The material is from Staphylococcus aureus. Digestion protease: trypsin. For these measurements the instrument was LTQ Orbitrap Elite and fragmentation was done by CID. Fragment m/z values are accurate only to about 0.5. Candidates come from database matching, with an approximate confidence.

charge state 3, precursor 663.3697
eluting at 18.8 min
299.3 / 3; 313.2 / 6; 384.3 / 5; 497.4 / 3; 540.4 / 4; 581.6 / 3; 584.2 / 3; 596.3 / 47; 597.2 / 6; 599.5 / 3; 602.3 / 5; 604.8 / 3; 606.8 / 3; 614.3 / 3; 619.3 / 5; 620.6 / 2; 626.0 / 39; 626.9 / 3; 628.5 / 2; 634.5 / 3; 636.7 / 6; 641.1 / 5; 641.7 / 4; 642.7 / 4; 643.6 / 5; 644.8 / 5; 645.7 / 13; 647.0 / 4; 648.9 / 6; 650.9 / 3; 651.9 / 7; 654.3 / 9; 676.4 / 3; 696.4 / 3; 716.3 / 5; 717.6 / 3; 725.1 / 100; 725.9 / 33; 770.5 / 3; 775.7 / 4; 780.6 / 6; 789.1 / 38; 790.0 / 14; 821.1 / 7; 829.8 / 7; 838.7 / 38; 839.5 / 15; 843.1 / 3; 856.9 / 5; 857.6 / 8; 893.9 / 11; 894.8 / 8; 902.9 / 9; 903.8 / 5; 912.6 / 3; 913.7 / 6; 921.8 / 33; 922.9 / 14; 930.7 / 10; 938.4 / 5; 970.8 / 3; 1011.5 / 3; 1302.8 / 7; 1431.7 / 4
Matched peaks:
  696.4 y6
  676.4 y12^2
  725.1 y13^2 +P
  789.1 y14^2 +K
  838.7 y15^2 +V
  902.9 y16^2 +Q
  626.0 y17^3 +A
  540.4 b5
  647.0 b12^2
  725.9 b14^2 +AS
  775.7 b15^2 +V
  856.9 b16^2 +Y
  921.8 b17^2 +E
  893.9 y16-H2O^2 or y16-NH3^2
Ranking:
1) IAQVKPNNTGIRASVYEK: 0.99
Modifications: none
Elemental formula: C87H146N26O27
Calculated monoisotopic mass: 1987.0851 Da
Precursor error: +1.1 ppm
Residues whose order the peaks leave open: N7-R12, A13-S14